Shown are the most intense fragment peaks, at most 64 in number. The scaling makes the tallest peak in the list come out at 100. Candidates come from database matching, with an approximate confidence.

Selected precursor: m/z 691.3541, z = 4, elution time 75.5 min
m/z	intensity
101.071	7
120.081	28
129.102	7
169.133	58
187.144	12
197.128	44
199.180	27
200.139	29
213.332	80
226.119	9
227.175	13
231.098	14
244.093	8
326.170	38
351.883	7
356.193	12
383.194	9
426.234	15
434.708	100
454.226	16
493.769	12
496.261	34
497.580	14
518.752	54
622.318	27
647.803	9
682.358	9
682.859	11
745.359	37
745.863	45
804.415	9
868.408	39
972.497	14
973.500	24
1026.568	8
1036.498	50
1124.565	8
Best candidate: ILGGQLMSVSSSLPVEGAPAPQM(ox)PHSR
Chance of being right: 0.60
Could also be: something unlisted (prob. 0.40)
Measured neutral mass: 2761.387 Da
Peak identities: 101.071 [immonium Q] | 199.180 [a2] | 226.119 [int. GAP] | 227.175 [b2] | 326.170 [int. PVE] | 356.193 [int. LGGQ] | 383.194 [int. PVEG] | 434.708 [y7 2+] | 454.226 [int. PVEGA] | 496.261 [y4] | 518.752 [y9 2+] | 745.359 [y14 2+] | 745.863 [y14 2+ isotope] | 804.415 [y7-CH4SO] | 868.408 [y7] | 972.497 [y9-CH4SO] | 1036.498 [y9]

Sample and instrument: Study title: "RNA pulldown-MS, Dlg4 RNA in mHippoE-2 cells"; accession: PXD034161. The specimen is from Mus musculus. Conditions of this sample: strain: mHippoE-2; material: hippocampal cell line lysate; extract: RNA pulldown, streptavidin-agarose, biotin elution. Protein digestion was performed with trypsin. The peptides were measured on Q Exactive HF.